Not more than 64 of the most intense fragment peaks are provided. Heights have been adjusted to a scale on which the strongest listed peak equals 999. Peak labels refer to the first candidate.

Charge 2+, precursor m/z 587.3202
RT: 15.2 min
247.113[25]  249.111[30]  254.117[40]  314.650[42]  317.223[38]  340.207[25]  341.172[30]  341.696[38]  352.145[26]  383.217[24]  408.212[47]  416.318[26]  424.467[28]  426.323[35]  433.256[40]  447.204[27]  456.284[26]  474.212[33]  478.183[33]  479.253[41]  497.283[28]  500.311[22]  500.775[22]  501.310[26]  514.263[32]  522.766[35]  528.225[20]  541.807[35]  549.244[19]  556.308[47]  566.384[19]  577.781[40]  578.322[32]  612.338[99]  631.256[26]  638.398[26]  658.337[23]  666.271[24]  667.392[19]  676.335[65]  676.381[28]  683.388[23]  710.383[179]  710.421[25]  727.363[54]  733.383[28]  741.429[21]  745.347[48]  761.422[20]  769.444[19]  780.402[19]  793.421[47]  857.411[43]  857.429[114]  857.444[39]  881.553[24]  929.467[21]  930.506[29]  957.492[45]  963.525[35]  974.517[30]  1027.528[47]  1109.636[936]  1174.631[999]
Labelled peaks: y(3) at 317.22 | y(6) at 676.34 | b(6) at 710.38 | b(7) at 857.41 | b(9) at 1027.53 | b(9)^2+ at 514.26 | y(6)-CH4SO at 612.34 | y(7)-CH4SO at 727.36 | y(8)-H2O at 929.47 | b(7)-CH4SO at 793.42 | b(9)-CH4SO at 963.53 | prec-H2O^2+ at 578.32
Ranking: {"LLRDPDM[Oxidation]VAK": "90%"}
Mods: oxidation on M7; Elemental formula: C50H88N14O16S; Theoretical neutral mass: 1172.6223 Da; Error: +3.0 ppm; Intensity explained: 17%; Bonds covered: 4 of 9; Protein: PtsN, PTS system, nitrogen regulatory IIA component (ptsN, Q57FL5); Residues: 122-131; Organism: Brucella abortus; Order not shown by the fragments: L1-D4, P5-D6, V8-A9

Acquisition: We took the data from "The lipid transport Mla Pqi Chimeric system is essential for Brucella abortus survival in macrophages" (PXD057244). The sample was prepared from Brucella abortus. Experimental condition: material: cell lysate; extract: Strep-tag affinity pull-down of MpcA (MagStrep XT beads). The protease here was trypsin. Data acquired on timsTOF Pro.